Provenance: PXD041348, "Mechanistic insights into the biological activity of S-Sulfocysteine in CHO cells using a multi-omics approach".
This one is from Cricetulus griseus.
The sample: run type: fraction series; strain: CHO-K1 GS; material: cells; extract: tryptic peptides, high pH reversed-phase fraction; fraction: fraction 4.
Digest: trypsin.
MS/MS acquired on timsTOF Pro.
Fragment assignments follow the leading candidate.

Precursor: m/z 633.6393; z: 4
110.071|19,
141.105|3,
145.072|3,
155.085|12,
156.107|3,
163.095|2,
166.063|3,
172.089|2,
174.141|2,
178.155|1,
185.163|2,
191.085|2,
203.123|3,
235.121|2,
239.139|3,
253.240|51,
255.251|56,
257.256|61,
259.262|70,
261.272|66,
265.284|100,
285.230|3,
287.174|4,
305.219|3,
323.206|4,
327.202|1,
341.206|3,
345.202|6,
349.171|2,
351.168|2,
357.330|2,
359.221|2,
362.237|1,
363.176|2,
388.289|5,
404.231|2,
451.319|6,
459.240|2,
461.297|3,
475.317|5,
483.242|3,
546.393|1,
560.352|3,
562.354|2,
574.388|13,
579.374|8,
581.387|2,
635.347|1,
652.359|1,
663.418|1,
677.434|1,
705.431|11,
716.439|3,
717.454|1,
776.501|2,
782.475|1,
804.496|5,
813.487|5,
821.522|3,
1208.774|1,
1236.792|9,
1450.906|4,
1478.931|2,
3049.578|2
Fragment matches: {"y1 +K[TMTpro]": 451.319, "y2 +Q": 579.374, "y3 +H": 716.439, "y4 +P": 813.487, "b1 +[TMTpro]-G": 362.237, "b2 +L": 475.317, "b3 +V": 574.388, "b4 +M": 705.431, "b5 +V": 804.496, "b6 +K[TMTpro]": 1236.792, "y2-NH3": 562.354, "a3": 546.393, "a4": 677.434, "a5": 776.501, "H immonium": 110.071}
Match: [TMTpro]-GLVMVK[TMTpro]PGSIQPHQK[TMTpro] (confidence 90%)
Modifications: a TMTpro tag on the N-terminus, a TMTpro tag on K6 and a TMTpro tag on K15
Monoisotopic mass: 2530.5239 Da
Precursor error: +1.6 ppm
Intensity explained: 15%
Backbone bonds with an ion: 10 of 14
Observed mass: 2530.528 Da